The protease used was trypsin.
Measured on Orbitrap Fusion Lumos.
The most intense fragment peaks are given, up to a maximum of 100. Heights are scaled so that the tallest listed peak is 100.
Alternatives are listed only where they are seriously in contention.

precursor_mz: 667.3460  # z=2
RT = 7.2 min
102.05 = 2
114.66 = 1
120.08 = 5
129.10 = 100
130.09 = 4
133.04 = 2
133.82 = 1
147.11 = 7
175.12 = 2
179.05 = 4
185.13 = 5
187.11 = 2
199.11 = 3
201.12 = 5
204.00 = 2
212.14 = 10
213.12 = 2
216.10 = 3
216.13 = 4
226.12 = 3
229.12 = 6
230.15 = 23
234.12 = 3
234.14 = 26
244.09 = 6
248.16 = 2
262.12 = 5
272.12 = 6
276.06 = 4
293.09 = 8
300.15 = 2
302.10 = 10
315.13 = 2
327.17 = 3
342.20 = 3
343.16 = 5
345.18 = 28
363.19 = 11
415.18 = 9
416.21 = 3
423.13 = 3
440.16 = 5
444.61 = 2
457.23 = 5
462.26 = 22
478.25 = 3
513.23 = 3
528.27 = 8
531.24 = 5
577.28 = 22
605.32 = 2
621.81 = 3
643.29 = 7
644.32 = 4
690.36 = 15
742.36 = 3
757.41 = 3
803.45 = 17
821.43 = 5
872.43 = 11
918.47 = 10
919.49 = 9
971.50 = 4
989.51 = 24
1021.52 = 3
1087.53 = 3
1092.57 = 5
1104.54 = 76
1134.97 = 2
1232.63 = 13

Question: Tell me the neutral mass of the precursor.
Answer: Take the m/z, subtract 1.00728, multiply what remains by 2, and you get 1332.677 Da.

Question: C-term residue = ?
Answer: The residue is lysine (K).

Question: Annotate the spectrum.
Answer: y1 +K at 147.11, y2 +S at 234.14, y3 +E at 363.19, y4 +V at 462.26, y5 +D at 577.28, y6 +L at 690.36, y7 +L at 803.45, y8 +D at 918.47, y9 +A at 989.51, y10 +D at 1104.54, y11 +K at 1232.63, b2 +TK at 230.15, b3 +D at 345.18, b4 +A at 416.21, b5 +D at 531.24, b6 +L at 644.32, b7 +L at 757.41, b8 +D at 872.43, b9 +V at 971.50, y1-H2O at 129.10, y1-NH3 at 130.09, y2-H2O at 216.13, y10-NH3 at 1087.53, b2-H2O at 212.14, b2-NH3 at 213.12, b3-H2O at 327.17, b5-H2O at 513.23, int DL-CO at 201.12, int DL at 229.12, int ADL at 300.15, int DAD at 302.10, int DLL at 342.20, int DADL at 415.18, imm(E) at 102.05

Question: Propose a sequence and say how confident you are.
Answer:
1. TKDADLLDVESK: high, 99%

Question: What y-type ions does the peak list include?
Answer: y1, y2, y3, y4, y5, y6, y7, y8, y9, y10 and y11.

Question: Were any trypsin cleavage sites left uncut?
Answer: 1, located after K2.

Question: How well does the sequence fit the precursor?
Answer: The computed m/z is 667.3459; the error is therefore +0.1 ppm.